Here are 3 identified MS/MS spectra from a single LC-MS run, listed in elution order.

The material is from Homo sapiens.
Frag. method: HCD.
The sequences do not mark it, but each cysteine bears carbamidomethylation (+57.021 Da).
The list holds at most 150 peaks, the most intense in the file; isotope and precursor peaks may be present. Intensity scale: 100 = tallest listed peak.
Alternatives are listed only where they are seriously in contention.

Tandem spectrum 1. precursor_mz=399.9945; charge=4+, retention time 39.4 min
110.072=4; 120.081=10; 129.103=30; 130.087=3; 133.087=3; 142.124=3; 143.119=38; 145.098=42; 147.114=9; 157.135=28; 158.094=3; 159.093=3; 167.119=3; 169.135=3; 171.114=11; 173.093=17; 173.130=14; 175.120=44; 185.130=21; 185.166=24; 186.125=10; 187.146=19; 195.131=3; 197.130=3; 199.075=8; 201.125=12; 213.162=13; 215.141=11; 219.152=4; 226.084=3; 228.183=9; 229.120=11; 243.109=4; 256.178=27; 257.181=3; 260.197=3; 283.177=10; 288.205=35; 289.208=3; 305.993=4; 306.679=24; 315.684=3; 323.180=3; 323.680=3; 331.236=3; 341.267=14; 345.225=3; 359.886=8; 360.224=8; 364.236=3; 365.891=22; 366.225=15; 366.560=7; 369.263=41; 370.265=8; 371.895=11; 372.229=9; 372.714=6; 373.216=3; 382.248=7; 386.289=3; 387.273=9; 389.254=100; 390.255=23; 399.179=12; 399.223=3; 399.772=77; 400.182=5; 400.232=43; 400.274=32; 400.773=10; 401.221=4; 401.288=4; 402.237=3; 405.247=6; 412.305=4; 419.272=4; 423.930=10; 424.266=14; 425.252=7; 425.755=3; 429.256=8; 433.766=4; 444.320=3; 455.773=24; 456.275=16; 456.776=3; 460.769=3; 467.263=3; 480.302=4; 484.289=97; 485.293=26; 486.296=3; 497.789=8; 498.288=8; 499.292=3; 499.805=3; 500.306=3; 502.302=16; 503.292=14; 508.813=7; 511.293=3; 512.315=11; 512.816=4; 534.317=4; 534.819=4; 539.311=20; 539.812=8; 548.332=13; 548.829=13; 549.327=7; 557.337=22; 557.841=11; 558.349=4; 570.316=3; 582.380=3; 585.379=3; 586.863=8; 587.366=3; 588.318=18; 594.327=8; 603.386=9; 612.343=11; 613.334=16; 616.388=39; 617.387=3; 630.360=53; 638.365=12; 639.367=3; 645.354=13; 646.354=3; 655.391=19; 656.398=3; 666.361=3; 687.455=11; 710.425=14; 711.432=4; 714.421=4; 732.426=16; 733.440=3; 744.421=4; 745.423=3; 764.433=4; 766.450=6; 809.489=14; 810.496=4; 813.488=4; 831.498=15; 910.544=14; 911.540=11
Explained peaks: 175.120: y_1 | 288.205: y_2 | 389.254: y_3 | 195.131: y_3++ | 603.386: y_5 | 732.426: y_6 | 831.498: y_7 | 480.302: y_8++ | 508.813: y_9++ | 557.337: y_10++ | 371.895: y_10+++ | 256.178: b_2 | 369.263: b_3 | 484.289: b_4 | 638.365: b_6 | 497.789: b_9++ | 158.094: y_1-NH3 | 186.125: y_3-H2O++ | 585.379: y_5-H2O | 714.421: y_6-H2O | 813.488: y_7-H2O | 499.805: y_9-H2O++ | 548.332: y_10-H2O++ | 548.829: y_10-NH3++ | 120.081: b_2-NH3++ | 467.263: b_4-NH3 | 424.266: b_8-H2O++ | 539.311: b_10-H2O++ | 228.183: a_2 | 341.267: a_3 | 185.166: VI-CO internal | 187.146: TL-CO internal | 197.130: TL-H2O internal | 201.125: ID-CO internal | 213.162: VI internal | 215.141: TL internal | 229.120: ID internal | 283.177: PGK internal | 382.248: PGKV internal | 511.293: PGKVE internal | 612.343: PGKVET internal | 257.181: b_2 M+1 | 289.208: y_2 M+1 | 370.265: b_3 M+1 | 372.229: y_10+++ M+1 | 390.255: y_3 M+1 | 485.293: b_4 M+1 | 486.296: b_4 M+2 | 498.288: b_9++ M+1 | 500.306: y_9-H2O++ M+1 | 539.812: b_10-H2O++ M+1 | 549.327: y_10-NH3++ M+1 | 557.841: y_10++ M+1 | 639.367: b_6 M+1
Proposed peptide: RVIDPGKVETLTIR 99%
Modifications: none
Explained intensity: 45%
Organism: Homo sapiens
Residues whose order the peaks leave open: R1-V2, T10-L11

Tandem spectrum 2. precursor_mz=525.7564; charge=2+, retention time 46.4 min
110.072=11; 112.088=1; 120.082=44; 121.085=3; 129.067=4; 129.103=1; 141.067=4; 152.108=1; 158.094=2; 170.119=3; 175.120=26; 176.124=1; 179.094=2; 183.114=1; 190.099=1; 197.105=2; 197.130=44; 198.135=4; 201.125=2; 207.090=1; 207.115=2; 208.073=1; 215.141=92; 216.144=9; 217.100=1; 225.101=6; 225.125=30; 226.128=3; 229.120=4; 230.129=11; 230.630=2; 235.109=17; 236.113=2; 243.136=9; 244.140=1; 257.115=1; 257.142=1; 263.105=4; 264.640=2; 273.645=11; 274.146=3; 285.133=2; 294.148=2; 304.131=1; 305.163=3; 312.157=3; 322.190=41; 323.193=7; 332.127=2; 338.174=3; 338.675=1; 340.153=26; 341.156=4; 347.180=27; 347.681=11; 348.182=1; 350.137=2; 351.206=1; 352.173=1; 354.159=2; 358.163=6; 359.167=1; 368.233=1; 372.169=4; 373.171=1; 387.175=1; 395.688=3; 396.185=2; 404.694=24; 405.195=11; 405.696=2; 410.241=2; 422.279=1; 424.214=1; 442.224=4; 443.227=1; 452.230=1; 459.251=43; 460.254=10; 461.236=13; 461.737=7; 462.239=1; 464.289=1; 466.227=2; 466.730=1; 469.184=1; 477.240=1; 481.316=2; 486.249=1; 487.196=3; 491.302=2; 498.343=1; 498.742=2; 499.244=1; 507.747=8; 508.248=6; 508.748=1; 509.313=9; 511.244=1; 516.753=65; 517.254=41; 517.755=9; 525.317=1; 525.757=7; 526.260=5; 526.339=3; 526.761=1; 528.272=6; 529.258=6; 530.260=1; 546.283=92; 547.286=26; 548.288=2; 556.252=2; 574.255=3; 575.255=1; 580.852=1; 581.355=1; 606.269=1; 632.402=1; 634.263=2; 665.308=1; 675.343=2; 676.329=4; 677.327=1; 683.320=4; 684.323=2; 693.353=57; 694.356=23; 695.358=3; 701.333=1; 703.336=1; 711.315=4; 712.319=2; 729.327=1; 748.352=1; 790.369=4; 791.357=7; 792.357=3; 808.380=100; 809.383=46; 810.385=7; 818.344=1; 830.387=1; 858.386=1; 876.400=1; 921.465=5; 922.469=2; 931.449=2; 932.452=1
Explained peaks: 175.120: y_1 | 322.190: y_2 | 459.251: y_3 | 546.283: y_4 | 273.645: y_4++ | 693.353: y_5 | 347.180: y_5++ | 808.380: y_6 | 404.694: y_6++ | 921.465: y_7 | 461.236: y_7++ | 243.136: b_2 | 358.163: b_3 | 729.327: b_6 | 876.400: b_7 | 158.094: y_1-NH3 | 305.163: y_2-NH3 | 442.224: y_3-NH3 | 528.272: y_4-H2O | 529.258: y_4-NH3 | 264.640: y_4-H2O++ | 675.343: y_5-H2O | 676.329: y_5-NH3 | 338.174: y_5-H2O++ | 790.369: y_6-H2O | 791.357: y_6-NH3 | 395.688: y_6-H2O++ | 396.185: y_6-NH3++ | 452.230: y_7-H2O++ | 225.125: b_2-H2O | 340.153: b_3-H2O | 574.255: b_5-H2O | 711.315: b_6-H2O | 858.386: b_7-H2O | 215.141: a_2 | 701.333: a_6 | 516.753: precursor-H2O++ | 525.757: precursor++ | 197.105: SH-CO internal | 201.125: LD-CO internal | 207.090: SH-H2O internal | 207.115: FS-CO internal | 217.100: FS-H2O internal | 225.101: SH internal | 229.120: LD internal | 235.109: FS internal | 263.105: DF internal | 332.127: DFS-H2O internal | 350.137: DFS internal | 354.159: FSH-H2O internal | 372.169: FSH internal | 487.196: DFSH internal | 110.072: immonium H | 112.088: immonium R-NH3 | 120.082: immonium F | 121.085: immonium F M+1 | 176.124: y_1 M+1 | 216.144: a_2 M+1 | 226.128: b_2-H2O M+1 | 236.113: FS internal M+1 | 244.140: b_2 M+1 | 274.146: y_4++ M+1 | 323.193: y_2 M+1 | 338.675: y_5-H2O++ M+1 | 341.156: b_3-H2O M+1 | 347.681: y_5++ M+1 | 348.182: y_5++ M+2 | 359.167: b_3 M+1 | 373.171: FSH internal M+1 | 405.195: y_6++ M+1 | 405.696: y_6++ M+2 | 443.227: y_3-NH3 M+1 | 460.254: y_3 M+1 | 461.737: y_7++ M+1 | 462.239: y_7++ M+2 | 517.254: precursor-H2O++ M+1 | 517.755: precursor-H2O++ M+2 | 526.260: precursor++ M+1 | 526.761: precursor++ M+2 | 530.260: y_4-NH3 M+1 | 547.286: y_4 M+1 | 548.288: y_4 M+2 | 575.255: b_5-H2O M+1 | 677.327: y_5-NH3 M+1 | 694.356: y_5 M+1 | 695.358: y_5 M+2 | 712.319: b_6-H2O M+1 | 792.357: y_6-NH3 M+1 | 809.383: y_6 M+1 | 810.385: y_6 M+2 | 922.469: y_7 M+1
Proposed peptide: ELDFSHFR 99%
Modifications: none
Explained intensity: 87%
Organism: Homo sapiens
Residues whose order the peaks leave open: none

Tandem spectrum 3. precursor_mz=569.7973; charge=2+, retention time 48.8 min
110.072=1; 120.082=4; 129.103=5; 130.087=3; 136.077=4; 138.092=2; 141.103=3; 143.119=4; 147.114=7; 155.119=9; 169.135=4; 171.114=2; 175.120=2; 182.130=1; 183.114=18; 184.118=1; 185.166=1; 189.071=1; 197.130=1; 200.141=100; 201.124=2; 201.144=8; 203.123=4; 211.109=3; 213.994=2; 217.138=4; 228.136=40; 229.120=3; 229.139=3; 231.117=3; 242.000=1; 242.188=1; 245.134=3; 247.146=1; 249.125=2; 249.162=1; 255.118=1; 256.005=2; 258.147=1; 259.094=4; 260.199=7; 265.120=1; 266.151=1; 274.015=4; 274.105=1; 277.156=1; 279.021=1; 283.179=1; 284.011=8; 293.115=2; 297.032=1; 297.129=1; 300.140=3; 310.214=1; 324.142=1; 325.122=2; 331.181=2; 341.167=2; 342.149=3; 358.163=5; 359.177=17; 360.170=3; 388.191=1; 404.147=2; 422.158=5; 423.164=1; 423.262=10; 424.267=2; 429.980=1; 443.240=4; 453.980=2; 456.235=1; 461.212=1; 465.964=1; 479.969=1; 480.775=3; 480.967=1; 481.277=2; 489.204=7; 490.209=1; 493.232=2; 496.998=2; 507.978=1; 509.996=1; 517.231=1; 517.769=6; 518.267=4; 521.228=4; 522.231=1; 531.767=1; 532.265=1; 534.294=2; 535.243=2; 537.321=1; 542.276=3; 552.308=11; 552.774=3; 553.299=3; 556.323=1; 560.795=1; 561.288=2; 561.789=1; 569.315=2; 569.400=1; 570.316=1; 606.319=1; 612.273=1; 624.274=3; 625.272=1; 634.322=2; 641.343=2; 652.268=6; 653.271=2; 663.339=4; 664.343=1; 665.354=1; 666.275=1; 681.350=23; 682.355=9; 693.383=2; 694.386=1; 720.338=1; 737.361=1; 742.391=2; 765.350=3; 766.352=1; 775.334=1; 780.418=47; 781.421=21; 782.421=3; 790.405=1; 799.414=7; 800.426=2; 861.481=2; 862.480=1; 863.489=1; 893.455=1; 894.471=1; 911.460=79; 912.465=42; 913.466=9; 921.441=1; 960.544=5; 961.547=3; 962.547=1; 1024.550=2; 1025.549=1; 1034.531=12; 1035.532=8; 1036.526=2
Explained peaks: 147.114: y_1 | 260.199: y_2 | 423.262: y_3 | 552.308: y_4 | 681.350: y_5 | 780.418: y_6 | 911.460: y_7 | 456.235: y_7++ | 1024.550: y_8 | 228.136: b_2 | 359.177: b_3 | 129.103: y_1-H2O | 130.087: y_1-NH3 | 242.188: y_2-H2O | 534.294: y_4-H2O | 663.339: y_5-H2O | 893.455: y_7-H2O | 211.109: b_2-NH3 | 341.167: b_3-H2O | 342.149: b_3-NH3 | 200.141: a_2 | 331.181: a_3 | 560.795: precursor-H2O++ | 561.288: precursor-NH3++ | 201.124: VE-CO internal | 203.123: MV-CO internal | 217.138: LM-CO internal | 229.120: VE internal | 231.117: MV internal | 245.134: LM internal | 249.162: YL-CO internal | 259.094: EE internal | 265.120: EY-CO internal | 277.156: YL internal | 293.115: EY internal | 358.163: VEE internal | 404.147: EEY-H2O internal | 422.158: EEY internal | 489.204: MVEE internal | 521.228: VEEY internal | 535.243: EEYL internal | 136.077: immonium Y | 201.144: a_2 M+1 | 229.139: b_2 M+1 | 423.164: EEY internal M+1 | 424.267: y_3 M+1 | 490.209: MVEE internal M+1 | 522.231: VEEY internal M+1 | 561.789: precursor-NH3++ M+1 | 664.343: y_5-H2O M+1 | 682.355: y_5 M+1 | 781.421: y_6 M+1 | 782.421: y_6 M+2 | 912.465: y_7 M+1 | 913.466: y_7 M+2 | 1025.549: y_8 M+1
Proposed peptide: NLMVEEYLK 99%
Modifications: none
Explained intensity: 71%
Organism: Homo sapiens
Residues whose order the peaks leave open: none